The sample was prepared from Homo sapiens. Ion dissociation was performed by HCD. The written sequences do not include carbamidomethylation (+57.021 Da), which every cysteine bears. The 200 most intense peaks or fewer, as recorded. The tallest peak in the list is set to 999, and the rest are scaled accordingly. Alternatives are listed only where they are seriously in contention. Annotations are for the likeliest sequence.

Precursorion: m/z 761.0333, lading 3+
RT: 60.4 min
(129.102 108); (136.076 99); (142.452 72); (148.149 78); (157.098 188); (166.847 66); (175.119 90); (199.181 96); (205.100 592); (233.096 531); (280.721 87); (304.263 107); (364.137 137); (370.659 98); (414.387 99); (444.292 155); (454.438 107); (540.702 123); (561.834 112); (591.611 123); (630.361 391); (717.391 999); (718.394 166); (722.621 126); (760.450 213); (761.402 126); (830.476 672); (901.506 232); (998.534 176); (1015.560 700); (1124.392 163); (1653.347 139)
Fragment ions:
* 175.119 = y1 +R
* 444.292 = y4 +VLG
* 630.361 = y6 +AD
* 717.391 = y7 +S
* 830.476 = y8 +L
* 901.506 = y9 +A
* 1015.560 = y10 +N
* 998.534 = y10-NH3
* 718.394 = y7 iso1
Best candidate: [Carbamyl]-MMACGGSIQTSVNALSADVLGR, 0.90
Formula: C91H157N29O33S3; Mass error: +5.3 ppm; Intensity explained: 50%; Stretches of unproven order: M1-V12, A17-D18, V19-G21